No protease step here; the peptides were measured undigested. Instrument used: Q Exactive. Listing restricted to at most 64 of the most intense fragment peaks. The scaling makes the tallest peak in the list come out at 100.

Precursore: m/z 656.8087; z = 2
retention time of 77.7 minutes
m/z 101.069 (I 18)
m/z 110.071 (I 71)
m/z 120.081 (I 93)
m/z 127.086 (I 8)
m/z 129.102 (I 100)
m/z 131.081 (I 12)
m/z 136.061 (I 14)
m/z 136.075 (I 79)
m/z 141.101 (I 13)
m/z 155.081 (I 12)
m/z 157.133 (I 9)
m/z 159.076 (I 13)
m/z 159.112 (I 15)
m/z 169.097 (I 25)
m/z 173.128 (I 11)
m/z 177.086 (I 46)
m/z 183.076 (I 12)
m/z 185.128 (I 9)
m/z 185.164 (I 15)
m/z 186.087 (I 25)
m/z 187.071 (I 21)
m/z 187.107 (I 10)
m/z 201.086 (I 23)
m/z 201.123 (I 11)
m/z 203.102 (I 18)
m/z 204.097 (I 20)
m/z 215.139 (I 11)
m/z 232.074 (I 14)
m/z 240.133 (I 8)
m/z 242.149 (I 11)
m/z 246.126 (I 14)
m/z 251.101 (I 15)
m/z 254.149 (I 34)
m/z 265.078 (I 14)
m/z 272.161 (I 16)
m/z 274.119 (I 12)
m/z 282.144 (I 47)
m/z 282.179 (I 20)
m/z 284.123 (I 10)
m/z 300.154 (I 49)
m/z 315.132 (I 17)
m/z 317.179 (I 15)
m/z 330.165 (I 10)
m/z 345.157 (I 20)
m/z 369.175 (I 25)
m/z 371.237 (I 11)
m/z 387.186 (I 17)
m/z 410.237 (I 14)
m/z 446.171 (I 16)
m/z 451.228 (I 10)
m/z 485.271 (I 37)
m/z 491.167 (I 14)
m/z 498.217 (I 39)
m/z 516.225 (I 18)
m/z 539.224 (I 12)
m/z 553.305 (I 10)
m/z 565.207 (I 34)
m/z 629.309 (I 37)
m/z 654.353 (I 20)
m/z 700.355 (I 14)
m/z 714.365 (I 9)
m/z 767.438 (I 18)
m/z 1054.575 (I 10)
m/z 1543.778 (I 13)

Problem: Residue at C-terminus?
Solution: The residue is alanine (A).

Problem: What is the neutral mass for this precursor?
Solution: 1311.603 Da, where the mass equals 2 times (m/z − 1.00728).

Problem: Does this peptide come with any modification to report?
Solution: Yes. On the peptide: acetylation on the N-terminus and carbamidomethylation on C8.

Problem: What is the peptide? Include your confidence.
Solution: (ac)-ASVSELAC(cam)IYSA 0.99

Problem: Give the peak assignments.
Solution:
136.075,immonium Y
159.076,y2-H2O
177.086,y2
183.076,b2-H2O
201.086,b2
272.161,a3
282.144,b3-H2O
300.154,b3
330.165,int SEL
345.157,int LAC(cam)
369.175,b4-H2O
387.186,b4
498.217,b5-H2O
516.225,b5
629.309,b6
700.355,b7

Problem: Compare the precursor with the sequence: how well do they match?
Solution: Calculation gives m/z 656.8081, hence an error of +0.9 ppm.

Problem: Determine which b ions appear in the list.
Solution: b2, b3, b4, b5, b6 and b7.

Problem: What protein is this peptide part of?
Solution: Large ribosomal subunit protein P1 (Rplp1, P47955), residues 2 to 13.